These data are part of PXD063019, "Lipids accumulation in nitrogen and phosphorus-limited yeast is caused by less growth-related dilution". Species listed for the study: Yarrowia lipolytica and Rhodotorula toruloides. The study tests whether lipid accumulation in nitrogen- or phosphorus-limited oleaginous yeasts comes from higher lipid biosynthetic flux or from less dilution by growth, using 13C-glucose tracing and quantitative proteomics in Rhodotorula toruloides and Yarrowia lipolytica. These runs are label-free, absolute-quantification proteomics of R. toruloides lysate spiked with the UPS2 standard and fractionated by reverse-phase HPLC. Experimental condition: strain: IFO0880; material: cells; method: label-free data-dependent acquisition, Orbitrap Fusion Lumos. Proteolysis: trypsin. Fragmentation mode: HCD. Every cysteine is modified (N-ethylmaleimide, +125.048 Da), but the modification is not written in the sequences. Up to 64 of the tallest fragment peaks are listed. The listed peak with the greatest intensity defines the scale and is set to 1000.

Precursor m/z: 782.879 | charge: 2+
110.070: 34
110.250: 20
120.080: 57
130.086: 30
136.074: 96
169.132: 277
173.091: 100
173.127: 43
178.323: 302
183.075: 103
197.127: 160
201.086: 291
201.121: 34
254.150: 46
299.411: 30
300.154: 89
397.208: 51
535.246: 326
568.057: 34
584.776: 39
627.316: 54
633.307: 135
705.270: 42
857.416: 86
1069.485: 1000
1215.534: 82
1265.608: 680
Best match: Q(deam)AVPVPDTEFDFAK - 0.90
Elemental formula: C72H105N15O24
Explained intensity: 84%
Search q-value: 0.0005
Measured neutral mass: 1563.743 Da
Order not shown by the fragments: Q1-A2, P6-D7, T8-E9, F10-K14
Marked peaks:
120.080  immonium F
130.086  y1-NH3
169.132  int. VP-CO
173.091  a2
183.075  b2-H2O
197.127  int. VP
201.086  b2
201.121  y2-NH3
300.154  b3
397.208  b4
535.246  y9^2
584.776  y10^2
627.316  y5
633.307  y11^2
705.270  int. PDTEFD
857.416  y7
1069.485  y9
1265.608  y11